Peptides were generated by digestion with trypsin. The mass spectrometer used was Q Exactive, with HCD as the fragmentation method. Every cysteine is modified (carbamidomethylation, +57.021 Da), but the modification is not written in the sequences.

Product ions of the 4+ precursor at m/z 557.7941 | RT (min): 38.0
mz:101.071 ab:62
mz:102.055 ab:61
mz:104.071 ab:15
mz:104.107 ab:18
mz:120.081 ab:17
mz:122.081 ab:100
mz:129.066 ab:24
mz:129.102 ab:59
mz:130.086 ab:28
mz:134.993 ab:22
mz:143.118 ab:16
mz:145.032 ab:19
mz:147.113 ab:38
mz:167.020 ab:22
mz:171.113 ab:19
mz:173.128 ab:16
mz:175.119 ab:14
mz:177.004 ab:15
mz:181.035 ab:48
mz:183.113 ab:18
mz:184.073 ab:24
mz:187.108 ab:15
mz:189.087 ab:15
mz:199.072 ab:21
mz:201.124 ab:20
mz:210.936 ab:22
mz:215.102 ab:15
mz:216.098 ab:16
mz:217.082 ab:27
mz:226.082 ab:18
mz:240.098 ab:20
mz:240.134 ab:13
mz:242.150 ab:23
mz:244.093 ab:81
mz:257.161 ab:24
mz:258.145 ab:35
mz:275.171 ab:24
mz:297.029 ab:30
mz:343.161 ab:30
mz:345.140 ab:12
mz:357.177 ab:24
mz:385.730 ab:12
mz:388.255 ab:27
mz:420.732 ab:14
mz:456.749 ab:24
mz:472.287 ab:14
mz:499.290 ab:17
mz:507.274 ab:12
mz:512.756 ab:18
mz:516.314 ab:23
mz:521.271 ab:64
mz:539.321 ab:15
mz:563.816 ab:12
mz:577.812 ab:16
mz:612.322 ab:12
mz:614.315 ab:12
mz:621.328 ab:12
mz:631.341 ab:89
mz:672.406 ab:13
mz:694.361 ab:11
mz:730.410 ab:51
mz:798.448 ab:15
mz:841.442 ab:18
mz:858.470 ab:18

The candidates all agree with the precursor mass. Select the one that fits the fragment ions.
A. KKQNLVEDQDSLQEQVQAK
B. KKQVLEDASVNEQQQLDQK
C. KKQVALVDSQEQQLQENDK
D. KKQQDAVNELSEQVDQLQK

D, that is, KKQQDAVNELSEQVDQLQK. b and y ions with a match: 3 for A, 4 for B, 3 for C and 14 for D.

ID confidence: 0.99
Fragment ions: 101.071 [imm. Q] | 102.055 [imm. E] | 129.102 [b2++] | 130.086 [y1-NH3] | 147.113 [y1] | 257.161 [b4++] | 258.145 [y2-NH3] | 275.171 [y2] | 343.161 [int(VNE)] | 345.140 [int(SEQ)] | 357.177 [int(NEL)] | 388.255 [y3] | 420.732 [y7-H2O++] | 456.749 [b8++] | 499.290 [y4-NH3] | 512.756 [b9-NH3++] | 516.314 [y4] | 521.271 [b9++] | 577.812 [b10++] | 612.322 [b11-H2O++] | 621.328 [b11++] | 631.341 [y5] | 730.410 [y6] | 798.448 [b7] | 841.442 [y7-NH3] | 858.470 [y7]